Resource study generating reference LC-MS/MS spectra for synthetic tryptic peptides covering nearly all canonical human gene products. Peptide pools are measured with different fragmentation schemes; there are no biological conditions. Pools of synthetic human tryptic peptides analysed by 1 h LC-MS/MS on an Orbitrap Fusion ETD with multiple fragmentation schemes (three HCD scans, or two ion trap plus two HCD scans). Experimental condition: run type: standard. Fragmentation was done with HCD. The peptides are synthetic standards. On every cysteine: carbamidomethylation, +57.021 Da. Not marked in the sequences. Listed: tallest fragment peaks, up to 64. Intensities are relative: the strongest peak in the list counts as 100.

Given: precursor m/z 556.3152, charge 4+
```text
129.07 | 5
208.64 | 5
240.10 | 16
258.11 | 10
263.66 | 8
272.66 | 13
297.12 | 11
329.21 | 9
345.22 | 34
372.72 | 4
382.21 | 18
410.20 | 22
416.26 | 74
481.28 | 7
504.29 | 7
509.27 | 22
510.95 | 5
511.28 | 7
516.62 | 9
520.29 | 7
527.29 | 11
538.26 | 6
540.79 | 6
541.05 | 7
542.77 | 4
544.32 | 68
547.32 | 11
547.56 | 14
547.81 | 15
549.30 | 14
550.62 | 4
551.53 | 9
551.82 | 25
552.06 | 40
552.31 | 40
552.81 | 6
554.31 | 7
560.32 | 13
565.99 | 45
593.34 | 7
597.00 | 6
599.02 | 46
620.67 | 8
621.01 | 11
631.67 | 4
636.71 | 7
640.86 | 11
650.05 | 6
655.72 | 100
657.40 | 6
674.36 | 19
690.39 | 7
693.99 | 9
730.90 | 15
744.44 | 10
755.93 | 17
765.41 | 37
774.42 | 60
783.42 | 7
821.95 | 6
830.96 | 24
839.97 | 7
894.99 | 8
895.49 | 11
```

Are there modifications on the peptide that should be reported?
No.

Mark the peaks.
internal AG (129.07) | y4²⁺ (208.64) | b2-H2O (240.10) | b2 (258.11) | y5²⁺ (272.66) | b3-H2O (297.12) | y6²⁺ (329.21) | y3 (345.22) | y7²⁺ (372.72) | b4-H2O (410.20) | y4 (416.26) | y14³⁺ (504.29) | b5-H2O (509.27) | y5-NH3 (527.29) | y5 (544.32) | p-H2O⁴⁺ (551.82) | p-NH3⁴⁺ (552.06) | p-NH3⁴⁺ 13C (552.31) | b16³⁺ (560.32) | y16³⁺ (565.99) | y17³⁺ (599.02) | y18³⁺ (636.71) | y19³⁺ (655.72) | y6 (657.40) | b13-H2O²⁺ (674.36) | b14-H2O²⁺ (730.90) | y7 (744.44) | y14²⁺ (755.93) | b15-H2O²⁺ (774.42) | b15²⁺ (783.42) | b16-H2O²⁺ (830.96) | b16²⁺ (839.97) | b17-H2O²⁺ (894.99) | b17-NH3²⁺ (895.49)

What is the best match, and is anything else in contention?
EQGLVGKPSQRNALSLQAGLR
Reliability: 0.99

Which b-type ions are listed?
b2, b15 and b16.

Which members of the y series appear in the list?
y3, y4, y5, y6, y7, y14, y16, y17, y18 and y19.

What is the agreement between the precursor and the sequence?
The calculated m/z comes out at 556.3146, for an error of +1.2 ppm.

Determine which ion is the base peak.
It is y19³⁺ at m/z 655.72: the last 19 residues (GLVGKPSQRNALSLQAGLR), charge 3+.